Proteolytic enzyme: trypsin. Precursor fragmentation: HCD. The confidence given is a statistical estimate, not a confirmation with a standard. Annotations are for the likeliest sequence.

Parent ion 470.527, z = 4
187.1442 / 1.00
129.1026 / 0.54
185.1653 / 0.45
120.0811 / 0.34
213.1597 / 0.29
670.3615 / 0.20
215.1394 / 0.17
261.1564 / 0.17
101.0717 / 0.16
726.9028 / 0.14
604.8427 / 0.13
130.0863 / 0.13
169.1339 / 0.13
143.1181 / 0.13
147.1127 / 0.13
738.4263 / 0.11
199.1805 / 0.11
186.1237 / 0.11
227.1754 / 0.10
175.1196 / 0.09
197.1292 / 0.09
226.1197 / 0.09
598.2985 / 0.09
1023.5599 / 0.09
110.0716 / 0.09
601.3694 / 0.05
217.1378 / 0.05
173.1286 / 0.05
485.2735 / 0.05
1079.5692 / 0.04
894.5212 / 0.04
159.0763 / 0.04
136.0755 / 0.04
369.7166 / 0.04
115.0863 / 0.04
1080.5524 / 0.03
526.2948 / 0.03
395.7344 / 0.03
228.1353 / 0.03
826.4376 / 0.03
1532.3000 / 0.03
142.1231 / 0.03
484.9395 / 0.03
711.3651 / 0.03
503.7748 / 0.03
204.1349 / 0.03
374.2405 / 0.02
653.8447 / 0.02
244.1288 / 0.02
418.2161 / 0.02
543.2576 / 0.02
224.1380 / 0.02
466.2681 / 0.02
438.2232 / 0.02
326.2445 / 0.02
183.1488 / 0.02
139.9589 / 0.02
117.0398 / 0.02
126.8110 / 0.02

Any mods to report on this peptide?
No, none to report.

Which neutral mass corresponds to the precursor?
Subtract 1.00728 from the m/z and multiply the result by 4: 1878.079 Da.

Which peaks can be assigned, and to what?
Imm-H: 110.0716
y1-H2O+: 129.1026
y1-NH3+: 130.0863
y1+: 147.1127
int(LV-CO): 185.1653
int(GK): 186.1237
a2+: 187.1442
b2-H2O+: 197.1292
int(LL-CO): 199.1805
int(LV): 213.1597
b2+: 215.1394
int(LL): 227.1754
int(IN): 228.1353
y2-NH3+: 244.1288
y2+: 261.1564
int(LVL): 326.2445
y7++: 369.7166
y3+: 374.2405
parent-NH3++++: 466.2681
y14+++: 484.9395
y10-NH3++: 503.7748
y6+: 601.3694
y12++: 604.8427
y13++: 670.3615
y14++: 726.9028
y7+: 738.4263
y9+: 894.5212
y10+: 1023.5599

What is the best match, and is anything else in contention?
{"TLVLLMGKEGVHGGLINK": "near certain"}

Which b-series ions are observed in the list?
b2.

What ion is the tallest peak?
The identity of the m/z 187.1442 peak is a2+: the first 2 residues (TL), charge 1+, minus CO.

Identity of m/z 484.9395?
m/z 484.9395 = y14+++; the last 14 residues (LMGKEGVHGGLINK), charge 3+.